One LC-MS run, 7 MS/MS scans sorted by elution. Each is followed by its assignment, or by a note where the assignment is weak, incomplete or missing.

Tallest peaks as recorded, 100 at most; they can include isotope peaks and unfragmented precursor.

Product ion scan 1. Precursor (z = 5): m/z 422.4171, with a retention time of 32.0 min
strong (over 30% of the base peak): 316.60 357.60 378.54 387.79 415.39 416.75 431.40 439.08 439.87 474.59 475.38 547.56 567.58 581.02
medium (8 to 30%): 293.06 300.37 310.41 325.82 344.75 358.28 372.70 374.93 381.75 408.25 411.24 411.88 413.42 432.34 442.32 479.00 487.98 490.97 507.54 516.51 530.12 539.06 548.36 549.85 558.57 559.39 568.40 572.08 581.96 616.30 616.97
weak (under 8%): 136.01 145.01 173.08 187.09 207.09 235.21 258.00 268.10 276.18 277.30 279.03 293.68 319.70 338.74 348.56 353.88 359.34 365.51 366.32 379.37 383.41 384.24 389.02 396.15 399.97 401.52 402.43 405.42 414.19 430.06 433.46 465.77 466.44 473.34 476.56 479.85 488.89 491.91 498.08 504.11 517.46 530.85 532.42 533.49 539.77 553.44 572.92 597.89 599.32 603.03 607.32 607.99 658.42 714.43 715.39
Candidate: FKHTPHLLGEAYN(deam)WHTR, secure
Molecular formula: C98H138N28O25 | Error: +4.9 ppm | Observed mass: 2107.049 Da
Matched peaks: 599.32 y4, 300.37 y4++, 714.43 y5, 567.58 y9++, 416.75 y10+++, 374.93 b6++, 431.40 b7++, 487.98 b8++, 325.82 b8+++, 516.51 b9++, 344.75 b9+++, 581.02 b10++, 387.79 b10+++, 616.30 b11++, 479.00 b8-H2O++, 413.42 y3 or b3, 136.01 imm. Y, 715.39 y5 isotope

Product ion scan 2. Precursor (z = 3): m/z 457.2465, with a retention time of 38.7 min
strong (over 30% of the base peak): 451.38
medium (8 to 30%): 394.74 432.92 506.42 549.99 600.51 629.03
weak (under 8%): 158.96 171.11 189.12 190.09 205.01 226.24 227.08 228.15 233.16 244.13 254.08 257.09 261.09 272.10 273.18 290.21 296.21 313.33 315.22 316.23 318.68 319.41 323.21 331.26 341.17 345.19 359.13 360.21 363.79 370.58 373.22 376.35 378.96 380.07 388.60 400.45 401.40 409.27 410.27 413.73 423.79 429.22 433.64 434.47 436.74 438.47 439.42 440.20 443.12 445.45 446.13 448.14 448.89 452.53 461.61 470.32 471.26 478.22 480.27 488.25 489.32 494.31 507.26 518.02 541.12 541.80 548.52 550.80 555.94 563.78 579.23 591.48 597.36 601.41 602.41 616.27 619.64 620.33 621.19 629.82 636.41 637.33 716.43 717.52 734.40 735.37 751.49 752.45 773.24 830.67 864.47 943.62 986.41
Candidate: LGTSFIN(deam)GGIHPR, secure
Molecular formula: C61H96N18O18 | Error: +1.9 ppm | Observed mass: 1368.718 Da
Matched peaks: 318.68 y6++, 376.35 y7++, 432.92 y8++, 600.51 y11++, 629.03 y12++, 171.11 b2, 359.13 b4, 394.74 y11-H2O+++, 341.17 b4-H2O, 488.25 b5-H2O, 716.43 b7-H2O, 506.42 y9++ or b5, 549.99 y10++ or b11++, 451.38 p-H2O+++, 360.21 b4 isotope, 489.32 b5-H2O isotope, 717.52 b7-H2O isotope

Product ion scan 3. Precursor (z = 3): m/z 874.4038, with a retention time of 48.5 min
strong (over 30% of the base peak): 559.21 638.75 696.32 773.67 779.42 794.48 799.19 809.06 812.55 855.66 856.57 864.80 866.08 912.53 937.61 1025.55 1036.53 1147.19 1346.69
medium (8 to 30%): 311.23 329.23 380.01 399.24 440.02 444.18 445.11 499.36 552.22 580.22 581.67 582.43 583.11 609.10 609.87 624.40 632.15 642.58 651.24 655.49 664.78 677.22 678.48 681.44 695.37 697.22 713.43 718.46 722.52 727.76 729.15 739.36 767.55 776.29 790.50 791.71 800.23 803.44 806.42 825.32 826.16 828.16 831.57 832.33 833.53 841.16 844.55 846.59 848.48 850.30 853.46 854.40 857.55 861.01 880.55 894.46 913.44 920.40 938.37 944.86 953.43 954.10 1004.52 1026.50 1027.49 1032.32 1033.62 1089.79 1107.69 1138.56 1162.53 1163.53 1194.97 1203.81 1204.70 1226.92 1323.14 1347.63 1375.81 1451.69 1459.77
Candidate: SKIN(deam)DGTSYYTDIHLSESGMM(ox)VR, uncertain; alternatively SKIN(deam)DGTSYYTDIHLSESGM(ox)MVR, outside chance
The doubt is over which residue is modified.
Observed mass: 2620.190 Da
Matched peaks for the leading candidate: 552.22 y4, 696.32 y6, 825.32 y7, 912.53 y8, 1025.55 y9, 1162.53 y10, 638.75 y11++, 828.16 y14++, 1032.32 y18++, 1089.79 y19++, 1147.19 y20++, 1203.81 y21++, 329.23 b3, 444.18 b4, 559.21 b5, 1346.69 b12, 1459.77 b13, 799.19 b14++, 855.66 b15++, 311.23 b3-H2O, 697.22 y6 isotope, 826.16 y7 isotope, 913.44 y8 isotope, 1026.50 y9 isotope, 1163.53 y10 isotope, 1347.63 b12 isotope

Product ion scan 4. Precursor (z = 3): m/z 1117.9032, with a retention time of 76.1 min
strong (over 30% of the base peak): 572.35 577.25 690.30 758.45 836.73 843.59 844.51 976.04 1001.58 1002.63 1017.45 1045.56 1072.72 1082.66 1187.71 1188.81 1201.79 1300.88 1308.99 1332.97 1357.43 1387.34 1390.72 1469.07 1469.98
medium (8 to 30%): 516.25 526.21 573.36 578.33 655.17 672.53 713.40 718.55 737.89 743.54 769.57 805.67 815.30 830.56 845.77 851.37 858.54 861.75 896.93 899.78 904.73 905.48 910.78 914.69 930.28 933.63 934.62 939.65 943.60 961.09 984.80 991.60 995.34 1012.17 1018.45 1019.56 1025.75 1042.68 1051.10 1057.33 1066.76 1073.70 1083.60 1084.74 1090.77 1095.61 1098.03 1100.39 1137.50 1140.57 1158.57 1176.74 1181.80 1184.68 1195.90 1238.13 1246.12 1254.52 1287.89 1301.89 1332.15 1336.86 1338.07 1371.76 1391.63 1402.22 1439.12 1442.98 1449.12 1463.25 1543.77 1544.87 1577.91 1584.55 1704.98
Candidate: DVSIYTGPITLMHDIHDAAIDASATAVPNLTK with an M+1 precursor, probable
Molecular formula: C147H236N38O49S | Observed mass: 3350.688 Da (M+1 peak)
Matched peaks: 572.35 y5, 843.59 y8, 914.69 y9, 1001.58 y10, 1072.72 y11, 1187.71 y12, 1300.88 y13, 1371.76 y14, 1442.98 y15, 904.73 y18++, 1336.86 y26++, 1387.34 y27++, 1469.07 y28++, 1543.77 b14, 1082.66 b20++, 1439.12 b28++, 573.36 y5 isotope, 1073.70 y11 isotope, 1188.81 y12 isotope, 1301.89 y13 isotope, 1544.87 b14 isotope

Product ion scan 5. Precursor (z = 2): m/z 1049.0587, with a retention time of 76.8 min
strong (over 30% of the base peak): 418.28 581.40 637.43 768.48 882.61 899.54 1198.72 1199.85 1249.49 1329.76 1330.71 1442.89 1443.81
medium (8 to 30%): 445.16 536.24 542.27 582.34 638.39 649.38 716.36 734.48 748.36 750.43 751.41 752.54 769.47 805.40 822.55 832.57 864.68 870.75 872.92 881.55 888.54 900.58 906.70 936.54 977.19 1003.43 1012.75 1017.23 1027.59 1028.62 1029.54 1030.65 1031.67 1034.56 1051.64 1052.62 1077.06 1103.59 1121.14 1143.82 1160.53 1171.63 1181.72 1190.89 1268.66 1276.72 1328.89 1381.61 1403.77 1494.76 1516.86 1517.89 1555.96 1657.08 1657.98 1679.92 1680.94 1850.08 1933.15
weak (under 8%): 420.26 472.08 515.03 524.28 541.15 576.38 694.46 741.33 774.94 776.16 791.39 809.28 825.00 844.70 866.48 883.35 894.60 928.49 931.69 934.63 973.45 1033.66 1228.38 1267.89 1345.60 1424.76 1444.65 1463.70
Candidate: NVNLTILMFNN(deam)QIYGLTK, uncertain; alternatively NVNLTILMFN(deam)NQIYGLTK, uncertain
The doubt is over which residue is modified.
Observed mass: 2096.103 Da
Matched peaks for the leading candidate: 418.28 y4, 581.40 y5, 694.46 y6, 822.55 y7, 1051.64 y9, 1198.72 y10, 1329.76 y11, 1442.89 y12, 1555.96 y13, 1657.08 y14, 542.27 b5, 768.48 b7, 899.54 b8, 1403.77 b12, 1516.86 b13, 1679.92 b14, 1850.08 b16, 1033.66 y9-H2O, 1034.56 y9-NH3, 1424.76 y12-H2O, 524.28 b5-H2O, 637.43 b6-H2O, 750.43 b7-H2O, 751.41 b7-NH3, 881.55 b8-H2O, 882.61 b8-NH3, 1028.62 b9-H2O, 1933.15 b17-H2O, 582.34 y5 isotope, 752.54 b7-NH3 isotope, 769.47 b7 isotope, 900.58 b8 isotope, 1029.54 b9-H2O isotope, 1052.62 y9 isotope, 1199.85 y10 isotope, 1330.71 y11 isotope, 1443.81 y12 isotope, 1517.89 b13 isotope, 1657.98 y14 isotope

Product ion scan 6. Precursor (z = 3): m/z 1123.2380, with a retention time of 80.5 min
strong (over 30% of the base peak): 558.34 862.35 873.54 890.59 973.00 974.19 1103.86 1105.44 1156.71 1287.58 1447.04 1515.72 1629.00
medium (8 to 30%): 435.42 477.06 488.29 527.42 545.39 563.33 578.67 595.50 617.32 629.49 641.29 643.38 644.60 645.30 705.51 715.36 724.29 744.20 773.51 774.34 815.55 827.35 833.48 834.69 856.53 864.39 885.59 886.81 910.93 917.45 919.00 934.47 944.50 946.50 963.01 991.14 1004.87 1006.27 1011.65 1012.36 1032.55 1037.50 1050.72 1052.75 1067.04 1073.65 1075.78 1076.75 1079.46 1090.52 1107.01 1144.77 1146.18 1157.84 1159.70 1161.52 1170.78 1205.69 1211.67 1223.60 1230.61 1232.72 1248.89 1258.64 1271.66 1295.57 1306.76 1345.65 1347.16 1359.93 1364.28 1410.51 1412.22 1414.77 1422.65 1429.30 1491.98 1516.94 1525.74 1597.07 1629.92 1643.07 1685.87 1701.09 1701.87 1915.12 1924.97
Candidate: SFELAN(deam)GAVTVAAITSC(cam)TNTSNPSVMIAAGLVAK with an M+1 precursor, probable
Molecular formula: C144H240N38O50S2 | Observed mass: 3366.692 Da (M+1 peak)
Matched peaks: 558.34 y6, 629.49 y7, 873.54 y9, 1156.71 y12, 917.45 y18++, 1011.65 y20++, 1103.86 y22++, 1410.51 y29++, 890.59 b9, 1090.52 b11, 1161.52 b12, 1232.72 b13, 1345.65 b14, 1447.04 b15, 1525.74 b31++, 856.53 y9-NH3, 645.30 b6-H2O, 774.34 b8-NH3, 1515.72 b16-H2O, 1157.84 y12 isotope

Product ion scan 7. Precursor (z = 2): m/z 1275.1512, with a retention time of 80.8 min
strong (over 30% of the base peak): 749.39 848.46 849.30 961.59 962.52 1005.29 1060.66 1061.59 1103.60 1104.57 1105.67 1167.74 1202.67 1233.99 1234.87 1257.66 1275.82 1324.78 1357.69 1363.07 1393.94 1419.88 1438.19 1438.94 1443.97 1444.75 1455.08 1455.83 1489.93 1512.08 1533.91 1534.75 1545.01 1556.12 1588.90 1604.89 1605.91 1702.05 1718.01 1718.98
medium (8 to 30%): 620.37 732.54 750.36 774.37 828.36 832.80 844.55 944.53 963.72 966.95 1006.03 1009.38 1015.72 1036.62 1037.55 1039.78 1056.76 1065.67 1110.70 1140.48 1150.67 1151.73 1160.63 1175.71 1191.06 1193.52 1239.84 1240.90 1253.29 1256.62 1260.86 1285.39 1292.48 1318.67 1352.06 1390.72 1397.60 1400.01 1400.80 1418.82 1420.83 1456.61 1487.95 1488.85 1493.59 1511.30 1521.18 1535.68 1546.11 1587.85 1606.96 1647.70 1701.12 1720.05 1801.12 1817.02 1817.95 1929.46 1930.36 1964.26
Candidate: VAVSGGNFVLADTGSLVIVESEGN(deam)GR with an M+1 precursor, favoured
Observed mass: 2548.288 Da (M+1 peak)
Matched peaks: 620.37 y6, 749.39 y7, 848.46 y8, 961.59 y9, 1060.66 y10, 1418.82 y14, 1533.91 y15, 1604.89 y16, 1718.01 y17, 1817.02 y18, 1964.26 y19, 1039.78 y20++, 732.54 b8, 1015.72 b11, 1488.85 b16, 1701.12 b18, 944.53 y9-NH3 or b10, 1587.85 y16-NH3 or b17, 750.36 y7 isotope, 849.30 y8 isotope, 962.52 y9 isotope, 1061.59 y10 isotope, 1534.75 y15 isotope, 1605.91 y16 isotope, 1718.98 y17 isotope, 1817.95 y18 isotope

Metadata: Species: Cutibacterium granulosum DSM 20700. Proteolysis: trypsin. These are CID spectra acquired on Orbitrap Fusion Lumos. MS2 resolution: low (0.5 m/z tolerance).